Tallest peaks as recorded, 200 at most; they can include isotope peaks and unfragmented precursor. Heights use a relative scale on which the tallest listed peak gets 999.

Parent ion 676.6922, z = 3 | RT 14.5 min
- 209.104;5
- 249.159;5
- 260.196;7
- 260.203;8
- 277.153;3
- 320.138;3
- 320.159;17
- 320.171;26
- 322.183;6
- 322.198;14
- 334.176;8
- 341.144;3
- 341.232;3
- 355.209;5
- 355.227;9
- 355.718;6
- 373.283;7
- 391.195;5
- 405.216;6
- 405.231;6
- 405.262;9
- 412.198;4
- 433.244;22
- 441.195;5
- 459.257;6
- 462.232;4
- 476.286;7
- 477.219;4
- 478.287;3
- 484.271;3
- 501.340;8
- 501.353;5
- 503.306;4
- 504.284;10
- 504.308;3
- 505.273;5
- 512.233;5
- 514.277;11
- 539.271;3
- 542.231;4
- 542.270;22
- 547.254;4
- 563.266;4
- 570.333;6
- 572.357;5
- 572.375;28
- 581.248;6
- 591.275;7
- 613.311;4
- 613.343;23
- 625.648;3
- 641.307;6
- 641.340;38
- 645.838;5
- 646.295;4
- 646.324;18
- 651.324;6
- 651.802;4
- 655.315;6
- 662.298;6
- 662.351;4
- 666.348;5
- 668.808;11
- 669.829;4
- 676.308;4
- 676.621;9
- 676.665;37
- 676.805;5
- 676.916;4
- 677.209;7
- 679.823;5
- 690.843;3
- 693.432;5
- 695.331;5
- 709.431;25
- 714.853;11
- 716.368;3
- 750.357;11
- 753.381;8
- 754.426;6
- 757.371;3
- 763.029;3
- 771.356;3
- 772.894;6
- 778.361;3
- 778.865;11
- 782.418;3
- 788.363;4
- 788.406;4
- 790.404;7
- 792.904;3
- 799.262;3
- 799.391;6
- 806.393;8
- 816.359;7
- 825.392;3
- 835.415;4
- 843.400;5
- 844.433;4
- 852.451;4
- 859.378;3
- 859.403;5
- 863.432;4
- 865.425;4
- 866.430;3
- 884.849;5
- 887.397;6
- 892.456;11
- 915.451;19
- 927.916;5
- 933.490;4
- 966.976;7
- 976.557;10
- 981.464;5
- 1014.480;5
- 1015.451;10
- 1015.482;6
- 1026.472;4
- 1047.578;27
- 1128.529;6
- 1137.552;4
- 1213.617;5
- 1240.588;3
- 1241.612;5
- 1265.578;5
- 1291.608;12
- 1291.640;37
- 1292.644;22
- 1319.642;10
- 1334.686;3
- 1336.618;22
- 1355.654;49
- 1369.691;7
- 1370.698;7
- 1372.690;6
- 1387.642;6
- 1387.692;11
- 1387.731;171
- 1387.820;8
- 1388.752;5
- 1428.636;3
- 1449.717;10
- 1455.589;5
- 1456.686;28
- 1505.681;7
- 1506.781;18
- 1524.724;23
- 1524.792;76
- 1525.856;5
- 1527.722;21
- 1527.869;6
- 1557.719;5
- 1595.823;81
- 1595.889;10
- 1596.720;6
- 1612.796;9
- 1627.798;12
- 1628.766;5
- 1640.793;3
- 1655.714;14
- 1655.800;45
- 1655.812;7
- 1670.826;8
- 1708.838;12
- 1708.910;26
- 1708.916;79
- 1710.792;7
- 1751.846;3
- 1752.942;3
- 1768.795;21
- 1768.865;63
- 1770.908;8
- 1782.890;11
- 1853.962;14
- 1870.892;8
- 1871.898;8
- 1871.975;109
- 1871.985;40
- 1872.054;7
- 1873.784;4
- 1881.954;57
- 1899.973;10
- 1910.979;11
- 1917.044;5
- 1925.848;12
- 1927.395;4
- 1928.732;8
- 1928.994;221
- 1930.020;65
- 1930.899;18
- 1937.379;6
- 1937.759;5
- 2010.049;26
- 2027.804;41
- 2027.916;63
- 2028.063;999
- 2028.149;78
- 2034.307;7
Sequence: VGYIAHPNEAD[-18.0106]GLHAQLLK
Confidence in the match: 75%
Other contenders: VGYIAHPNE[-18.0106]ADGLHAQLLK 10%
The fragments leave the site open.
Assigned peaks (top candidate):
m/z 209.10: int. AH
m/z 249.16: int. YI-CO
m/z 260.20: y_2
m/z 277.15: int. YI
m/z 320.16: b_3
m/z 334.18: int. GYI
m/z 341.14: int. PNE
m/z 355.23: y_6(2+)
m/z 373.28: y_3
m/z 433.24: b_4
m/z 476.29: a_5
m/z 501.34: y_4
m/z 504.28: b_5
m/z 572.38: y_5
m/z 613.34: a_6
m/z 641.34: b_6
m/z 645.84: y_12(2+)
m/z 651.32: b_13-H2O(2+)
m/z 651.80: b_13-NH3(2+)
m/z 709.43: y_6
m/z 835.42: b_8-NH3
m/z 852.45: b_8
m/z 976.56: y_9
m/z 981.46: b_9
m/z 1047.58: y_10
m/z 1291.64: a_13
m/z 1292.64: a_13 13C
m/z 1319.64: b_13
m/z 1370.70: y_13-NH3
m/z 1387.73: y_13
m/z 1456.69: b_14
m/z 1506.78: y_14-H2O
m/z 1524.79: y_14
m/z 1527.72: b_15
m/z 1595.82: y_15
m/z 1627.80: a_16
m/z 1655.80: b_16
m/z 1708.92: y_16
m/z 1751.85: b_17-NH3
m/z 1768.87: b_17
m/z 1853.96: y_17-H2O
m/z 1871.98: y_17
m/z 1881.95: b_18
m/z 1910.98: y_18-H2O
m/z 1928.99: y_18
m/z 2028.06: parent

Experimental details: The sample derives from Oryza sativa. The study seeks protein interactors of DNR1, a rice factor regulating nitrogen use efficiency. DNR1-Flag was immunoprecipitated from transgenic rice lines and co-purified proteins were identified by mass spectrometry. Conditions of this sample: strain: Zhonghua 11; genotype: pAct::DNR1-Flag transgenic; treatment: anti-Flag co-immunoprecipitation of DNR1-Flag; extract: anti-Flag immunoprecipitate, gel band. Enzymatic digestion was performed using trypsin. Data were collected with CID fragmentation on autoflex.